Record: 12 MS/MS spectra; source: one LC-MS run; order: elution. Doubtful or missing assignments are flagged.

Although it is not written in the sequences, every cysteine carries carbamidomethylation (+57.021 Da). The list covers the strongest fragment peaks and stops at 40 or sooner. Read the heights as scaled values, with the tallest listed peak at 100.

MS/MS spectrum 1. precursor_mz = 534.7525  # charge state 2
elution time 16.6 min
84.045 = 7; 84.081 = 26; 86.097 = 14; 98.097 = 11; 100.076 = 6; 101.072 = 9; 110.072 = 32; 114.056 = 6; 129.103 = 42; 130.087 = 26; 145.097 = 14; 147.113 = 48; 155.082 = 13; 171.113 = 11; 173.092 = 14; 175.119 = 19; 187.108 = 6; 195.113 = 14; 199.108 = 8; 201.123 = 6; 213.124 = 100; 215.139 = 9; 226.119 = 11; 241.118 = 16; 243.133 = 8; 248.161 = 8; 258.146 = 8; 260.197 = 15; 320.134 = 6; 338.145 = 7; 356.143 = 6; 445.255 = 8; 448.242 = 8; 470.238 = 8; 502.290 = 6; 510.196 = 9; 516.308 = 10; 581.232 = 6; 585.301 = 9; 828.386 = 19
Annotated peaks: 84.045 imm. E-H2O, 84.081 imm. K-NH3, 101.072 imm. Q, 110.072 imm. H, 114.056 a1, 129.103 y1-H2O, 130.087 y1-NH3, 145.097 int. AT-CO, 147.113 y1, 155.082 int. AT-H2O, 173.092 int. AT, 213.124 a2, 241.118 b2, 248.161 y2, 320.134 int. HEA-H2O, 338.145 int. HEA, 356.143 b3, 448.242 y4, 510.196 int. DQHE, 585.301 y5, 828.386 y7
Best match: [+26.0157]-DVDQHEATK, strong, 85%; something else, very weak, 15%
Protein: Small ribosomal subunit protein eS19 (rps-19, O18650)
Taxon: Caenorhabditis elegans
Neutral mass: 1067.490 Da

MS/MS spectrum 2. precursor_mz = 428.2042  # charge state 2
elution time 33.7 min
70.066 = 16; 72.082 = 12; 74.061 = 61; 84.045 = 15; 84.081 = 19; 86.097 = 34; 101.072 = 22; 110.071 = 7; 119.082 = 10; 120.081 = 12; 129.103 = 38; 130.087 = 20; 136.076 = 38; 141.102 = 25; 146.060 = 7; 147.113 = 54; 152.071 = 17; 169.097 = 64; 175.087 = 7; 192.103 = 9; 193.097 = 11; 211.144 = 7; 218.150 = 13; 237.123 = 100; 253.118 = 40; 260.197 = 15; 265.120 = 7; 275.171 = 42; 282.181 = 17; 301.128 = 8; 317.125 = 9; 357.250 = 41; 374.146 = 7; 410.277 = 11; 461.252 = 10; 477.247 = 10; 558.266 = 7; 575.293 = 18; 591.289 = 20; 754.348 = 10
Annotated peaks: 74.061 a1, 84.081 imm. K-NH3, 129.103 y1-H2O, 130.087 y1-NH3, 136.076 imm. Y, 147.113 y1, 218.150 y2, 237.123 a2, 265.120 b2, 275.171 y3, 317.125 int. NW[+15.9949], 374.146 int. NW[+15.9949]G, 477.247 y4, 591.289 y5, 754.348 y6
Best match: TYNW[+15.9949]GAK, moderate, 70%; something else, very weak, 30%
Neutral mass: 854.394 Da

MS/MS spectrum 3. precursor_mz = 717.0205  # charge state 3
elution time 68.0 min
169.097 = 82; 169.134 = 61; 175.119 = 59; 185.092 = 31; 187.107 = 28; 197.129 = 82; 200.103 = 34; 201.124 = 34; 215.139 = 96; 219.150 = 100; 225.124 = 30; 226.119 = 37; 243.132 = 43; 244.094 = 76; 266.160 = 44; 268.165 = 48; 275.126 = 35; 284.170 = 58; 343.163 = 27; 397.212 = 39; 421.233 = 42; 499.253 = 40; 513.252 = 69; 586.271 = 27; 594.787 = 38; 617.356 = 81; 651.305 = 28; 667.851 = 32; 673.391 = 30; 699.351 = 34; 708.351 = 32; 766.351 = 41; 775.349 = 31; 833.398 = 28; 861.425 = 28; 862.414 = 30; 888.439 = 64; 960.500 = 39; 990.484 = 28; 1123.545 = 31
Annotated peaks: 219.150 a2, 266.160 y2-H2O, 284.170 y2, 421.233 y3, 513.252 b8^2, 586.271 b9-NH3^2, 594.787 b9^2, 617.356 y5, 766.351 b12^2, 775.349 b6, 861.425 y7, 888.439 b7, 960.500 y8, 1123.545 y9
Best match: FVNHNYLHYVEDPVHHK selected as M+1, very strong, 99%
Protein: Probable mitochondrial pyruvate carrier 1 (mpc-1, Q21828)
Taxon: Caenorhabditis elegans
Neutral mass: 2148.040 Da (M+1 peak)

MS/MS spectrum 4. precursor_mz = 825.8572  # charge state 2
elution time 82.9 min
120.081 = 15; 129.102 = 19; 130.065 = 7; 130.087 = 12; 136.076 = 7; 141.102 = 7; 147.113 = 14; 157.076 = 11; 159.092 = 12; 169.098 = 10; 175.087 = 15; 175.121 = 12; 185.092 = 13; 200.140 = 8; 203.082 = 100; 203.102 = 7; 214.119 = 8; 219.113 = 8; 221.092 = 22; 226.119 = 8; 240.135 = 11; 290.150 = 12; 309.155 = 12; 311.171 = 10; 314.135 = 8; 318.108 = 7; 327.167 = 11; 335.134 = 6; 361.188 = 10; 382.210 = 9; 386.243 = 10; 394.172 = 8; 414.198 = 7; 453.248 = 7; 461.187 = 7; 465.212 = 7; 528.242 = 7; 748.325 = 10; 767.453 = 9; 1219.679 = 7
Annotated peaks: 159.092 imm. W, 185.092 b2-H2O, 203.082 y1-H2O, 203.102 b2, 221.092 y1, 314.135 b3-H2O, 318.108 y2-NH3, 335.134 y2, 461.187 b4, 748.325 y6
Best match: TTEEWANAPTQSNW[+15.9949], weak, 40%; something else, weak, 60%
Neutral mass: 1649.700 Da

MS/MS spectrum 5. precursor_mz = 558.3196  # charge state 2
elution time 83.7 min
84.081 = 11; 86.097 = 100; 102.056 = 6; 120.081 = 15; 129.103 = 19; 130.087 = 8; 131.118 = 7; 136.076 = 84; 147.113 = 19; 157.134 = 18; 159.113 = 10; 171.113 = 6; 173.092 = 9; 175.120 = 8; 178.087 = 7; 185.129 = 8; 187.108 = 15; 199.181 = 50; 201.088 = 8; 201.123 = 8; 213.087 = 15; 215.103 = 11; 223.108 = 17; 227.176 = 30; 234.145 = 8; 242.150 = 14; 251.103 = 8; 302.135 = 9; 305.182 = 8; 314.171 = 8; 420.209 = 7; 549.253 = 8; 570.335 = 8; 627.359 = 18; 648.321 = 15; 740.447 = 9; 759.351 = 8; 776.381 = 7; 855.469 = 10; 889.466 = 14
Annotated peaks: 84.081 imm. K-NH3, 86.097 imm. L/I, 129.103 y1-H2O, 130.087 y1-NH3, 147.113 y1, 199.181 a2, 227.176 b2, 234.145 y2, 242.150 int. LQ, 305.182 y3, 420.209 y4, 549.253 y5, 648.321 y6, 759.351 y7-NH3, 776.381 y7, 889.466 y8
Best match: LLLQVQ[+0.9840]DASK, very strong, 99%
Neutral mass: 1114.625 Da

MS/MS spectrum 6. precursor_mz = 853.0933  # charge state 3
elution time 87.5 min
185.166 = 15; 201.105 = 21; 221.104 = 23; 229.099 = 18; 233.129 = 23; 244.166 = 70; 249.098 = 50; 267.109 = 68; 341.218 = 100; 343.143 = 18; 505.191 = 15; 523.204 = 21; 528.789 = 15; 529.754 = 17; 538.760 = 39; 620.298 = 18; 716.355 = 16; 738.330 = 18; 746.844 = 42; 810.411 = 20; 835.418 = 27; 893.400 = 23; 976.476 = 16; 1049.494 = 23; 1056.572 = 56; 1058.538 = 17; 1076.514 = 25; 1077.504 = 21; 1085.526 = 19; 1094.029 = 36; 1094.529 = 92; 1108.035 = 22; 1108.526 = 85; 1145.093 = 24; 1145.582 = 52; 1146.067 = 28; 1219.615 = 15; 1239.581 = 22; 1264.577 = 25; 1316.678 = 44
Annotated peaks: 201.105 int. PM-CO, 229.099 int. PM, 244.166 y2, 249.098 b2-H2O, 267.109 b2, 341.218 y3, 528.789 y9^2, 529.754 b9-H2O^2, 538.760 b9^2, 620.298 b10^2, 716.355 int. PARPMY, 1056.572 y9, 1076.514 b9, 1108.035 b18^2, 1145.093 y19^2, 1219.615 y10, 1239.581 b10, 1316.678 y11
Best match: EHPDRDLVNYPYPARPMYPPK selected as M+2, strong, 90%
Protein: ATP synthase F(0) complex subunit B2, mitochondrial (asb-2, Q19126)
Taxon: Caenorhabditis elegans
Neutral mass: 2556.258 Da (M+2 peak)

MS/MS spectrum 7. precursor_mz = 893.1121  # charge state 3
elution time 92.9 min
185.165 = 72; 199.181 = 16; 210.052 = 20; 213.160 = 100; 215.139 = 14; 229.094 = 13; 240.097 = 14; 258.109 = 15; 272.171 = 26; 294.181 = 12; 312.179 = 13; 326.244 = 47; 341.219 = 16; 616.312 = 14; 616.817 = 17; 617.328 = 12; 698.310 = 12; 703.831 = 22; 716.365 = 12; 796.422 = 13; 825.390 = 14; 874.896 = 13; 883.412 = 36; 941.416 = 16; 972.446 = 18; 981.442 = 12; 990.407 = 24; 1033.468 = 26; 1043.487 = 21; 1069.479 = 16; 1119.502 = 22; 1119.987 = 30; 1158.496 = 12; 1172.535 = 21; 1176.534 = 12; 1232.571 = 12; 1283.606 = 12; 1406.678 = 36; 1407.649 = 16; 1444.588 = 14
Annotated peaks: 185.165 a2, 213.160 b2, 215.139 int. LT, 312.179 y2, 326.244 b3, 703.831 y12^2, 825.390 y7, 874.896 y16-NH3^2, 883.412 y16^2, 972.446 y8, 1033.468 y19^2, 1043.487 y9, 1119.502 y21^2, 1172.535 y10, 1232.571 y23^2, 1406.678 y12
Best match: LVLLTANAN[+0.9840]GSTNPHEAFANQAEHR selected as M+1, strong, 85%; something else, very weak, 15%
Protein: Major sperm protein (CELE_F53B6.4, Q9XVN1)
Taxon: Caenorhabditis elegans
Neutral mass: 2676.314 Da (M+1 peak)

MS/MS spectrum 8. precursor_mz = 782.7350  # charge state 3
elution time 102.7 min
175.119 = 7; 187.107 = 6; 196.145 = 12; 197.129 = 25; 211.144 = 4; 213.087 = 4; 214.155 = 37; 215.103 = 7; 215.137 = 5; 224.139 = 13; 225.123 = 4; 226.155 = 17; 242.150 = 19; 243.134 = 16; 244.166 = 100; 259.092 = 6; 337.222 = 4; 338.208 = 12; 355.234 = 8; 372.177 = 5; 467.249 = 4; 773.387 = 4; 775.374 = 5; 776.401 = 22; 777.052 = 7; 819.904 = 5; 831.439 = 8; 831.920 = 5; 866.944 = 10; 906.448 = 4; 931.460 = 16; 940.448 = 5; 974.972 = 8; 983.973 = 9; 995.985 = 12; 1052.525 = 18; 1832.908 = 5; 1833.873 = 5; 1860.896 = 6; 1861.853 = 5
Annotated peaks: 187.107 int. SV, 197.129 int. VP, 214.155 a2, 215.137 int. LE-CO, 224.139 b2-H2O, 225.123 b2-NH3, 226.155 y2-H2O, 242.150 b2, 243.134 int. LE, 244.166 y2, 259.092 int. EE, 337.222 b3-H2O, 338.208 b3-NH3, 355.234 b3, 372.177 int. LEE, 467.249 b4-NH3, 819.904 b14-H2O^2, 866.944 y16^2, 931.460 y17^2, 995.985 y18^2, 1052.525 y19^2
Best match: QLLEEALERQETESATSSVPK selected as M+1, strong, 90%
Protein: Uncharacterized protein byn-1 (byn-1, Q20932)
Taxon: Caenorhabditis elegans
Neutral mass: 2345.183 Da (M+1 peak)

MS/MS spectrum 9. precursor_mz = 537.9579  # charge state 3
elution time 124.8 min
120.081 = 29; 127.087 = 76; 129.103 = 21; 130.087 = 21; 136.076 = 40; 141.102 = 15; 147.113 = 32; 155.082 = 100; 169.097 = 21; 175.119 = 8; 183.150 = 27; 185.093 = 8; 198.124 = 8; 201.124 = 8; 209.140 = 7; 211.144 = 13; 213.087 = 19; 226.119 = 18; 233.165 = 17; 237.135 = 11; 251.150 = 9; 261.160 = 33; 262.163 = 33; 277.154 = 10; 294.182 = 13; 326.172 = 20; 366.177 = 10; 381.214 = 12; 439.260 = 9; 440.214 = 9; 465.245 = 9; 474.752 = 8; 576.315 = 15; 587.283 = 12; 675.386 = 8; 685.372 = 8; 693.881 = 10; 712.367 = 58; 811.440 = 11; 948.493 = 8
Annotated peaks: 120.081 imm. F, 127.087 a2, 129.103 y1-H2O, 130.087 y1-NH3, 136.076 imm. Y, 141.102 int. PA-CO, 147.113 y1, 155.082 b2, 169.097 int. PA, 183.150 int. PL-CO, 198.124 a3, 209.140 int. HV-CO, 211.144 int. PL, 226.119 b3, 237.135 int. HV, 251.150 int. LH, 277.154 y2-NH3, 294.182 y2, 326.172 int. PLN[+0.9840], 366.177 int. N[+0.9840]LH, 381.214 y3, 465.245 int. N[+0.9840]LHV, 474.752 y8^2, 576.315 int. PLN[+0.9840]LH, 675.386 int. PLN[+0.9840]LHV, 693.881 y12^2, 712.367 y6, 811.440 y7, 948.493 y8
Best match: GPAPLN[+0.9840]LHVPAYSFK, strong, 90%
Protein: Cytochrome b-c1 complex subunit Rieske, mitochondrial (isp-1, O44512)
Taxon: Caenorhabditis elegans
Neutral mass: 1610.852 Da

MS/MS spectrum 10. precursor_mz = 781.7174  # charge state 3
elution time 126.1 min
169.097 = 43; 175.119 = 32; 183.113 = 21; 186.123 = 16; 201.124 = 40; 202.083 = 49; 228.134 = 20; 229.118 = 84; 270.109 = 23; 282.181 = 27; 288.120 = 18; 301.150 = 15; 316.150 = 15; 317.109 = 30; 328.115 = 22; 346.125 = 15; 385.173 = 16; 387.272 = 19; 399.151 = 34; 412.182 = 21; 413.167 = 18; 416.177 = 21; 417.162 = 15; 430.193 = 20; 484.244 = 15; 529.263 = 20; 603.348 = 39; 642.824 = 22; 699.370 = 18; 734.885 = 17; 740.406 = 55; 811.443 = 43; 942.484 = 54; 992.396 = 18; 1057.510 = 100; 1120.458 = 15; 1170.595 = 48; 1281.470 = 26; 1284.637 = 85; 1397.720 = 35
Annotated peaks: 175.119 y1, 201.124 a2, 202.083 int. SN, 228.134 int. LN, 229.118 b2, 270.109 int. DTA-H2O, 288.120 int. DTA, 301.150 int. SNV, 316.150 b3, 317.109 int. DSN, 328.115 int. EDT-H2O, 346.125 int. EDT, 387.272 y3, 412.182 b4-H2O, 413.167 b4-NH3, 416.177 int. DSNV, 417.162 int. EDTA, 430.193 b4, 529.263 b5, 603.348 y5, 642.824 y11^2, 699.370 y12^2, 734.885 y13^2, 740.406 y6, 811.443 y7, 942.484 y8, 1057.510 y9, 1170.595 y10, 1284.637 y11, 1397.720 y12
Best match: IDSNVEDTALNIDMAHSELVR selected as M+1, very strong, 99%
Protein: Putative syntaxin-5 (syx-5, Q20797)
Taxon: Caenorhabditis elegans
Neutral mass: 2342.130 Da (M+1 peak)

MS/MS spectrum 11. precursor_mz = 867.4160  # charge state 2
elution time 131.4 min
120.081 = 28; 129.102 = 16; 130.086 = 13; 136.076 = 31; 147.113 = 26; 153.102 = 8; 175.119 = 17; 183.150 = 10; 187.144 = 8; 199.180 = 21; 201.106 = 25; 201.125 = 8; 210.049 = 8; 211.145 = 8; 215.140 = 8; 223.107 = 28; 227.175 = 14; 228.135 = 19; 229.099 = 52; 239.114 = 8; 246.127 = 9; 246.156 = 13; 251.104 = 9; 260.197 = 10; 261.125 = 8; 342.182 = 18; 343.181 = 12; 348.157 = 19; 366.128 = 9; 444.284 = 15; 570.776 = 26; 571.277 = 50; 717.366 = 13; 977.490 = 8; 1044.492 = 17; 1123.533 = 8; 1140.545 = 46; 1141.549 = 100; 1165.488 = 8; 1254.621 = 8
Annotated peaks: 136.076 imm. Y, 175.119 y1, 223.107 a2, 246.156 y2, 251.104 b2, 342.182 int. PML, 348.157 b3, 570.776 y10^2, 571.277 y10^2 isotope, 717.366 y6, 1123.533 y10-NH3, 1140.545 y10, 1141.549 y10 isotope
Best match: SYPMLPPNDVWGEAR selected as M+2, strong, 90%
Protein: Probable N-acetylgalactosaminyltransferase 7 (gly-7, O61397)
Taxon: Caenorhabditis elegans
Neutral mass: 1732.817 Da (M+2 peak)

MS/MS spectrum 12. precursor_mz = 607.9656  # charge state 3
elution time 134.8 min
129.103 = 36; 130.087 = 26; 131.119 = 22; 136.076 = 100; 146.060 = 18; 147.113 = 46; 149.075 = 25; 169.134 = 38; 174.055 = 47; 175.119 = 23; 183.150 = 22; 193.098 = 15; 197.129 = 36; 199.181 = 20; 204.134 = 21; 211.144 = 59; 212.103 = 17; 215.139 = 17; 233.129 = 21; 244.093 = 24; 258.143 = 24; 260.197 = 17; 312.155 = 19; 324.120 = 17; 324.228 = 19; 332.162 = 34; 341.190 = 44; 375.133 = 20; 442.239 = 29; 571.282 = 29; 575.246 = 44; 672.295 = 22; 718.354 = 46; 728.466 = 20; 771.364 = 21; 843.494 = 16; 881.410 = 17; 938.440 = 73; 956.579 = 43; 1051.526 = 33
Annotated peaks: 129.103 y1-H2O, 130.087 y1-NH3, 136.076 imm. Y, 147.113 y1, 169.134 int. PV-CO, 197.129 int. PV, 204.134 y2, 244.093 int. QD, 312.155 int. DPV, 332.162 b2, 341.190 y3, 442.239 y4, 571.282 y5, 575.246 b4, 672.295 b5, 718.354 y6, 771.364 b6, 881.410 y7, 938.440 y8, 1051.526 y9
Best match: LW[+31.9898]QDPVLGYFETHGK, strong, 90%
Protein: NADH dehydrogenase [ubiquinone] 1 beta subcomplex subunit 4 (nuo-6, Q23098)
Taxon: Caenorhabditis elegans
Neutral mass: 1820.875 Da

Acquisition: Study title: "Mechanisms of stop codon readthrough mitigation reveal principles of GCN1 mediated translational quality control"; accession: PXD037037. The study's record names Caenorhabditis elegans and Homo sapiens. Proteolysis was carried out with trypsin. Recorded with HCD fragmentation (instrument: Q Exactive HF).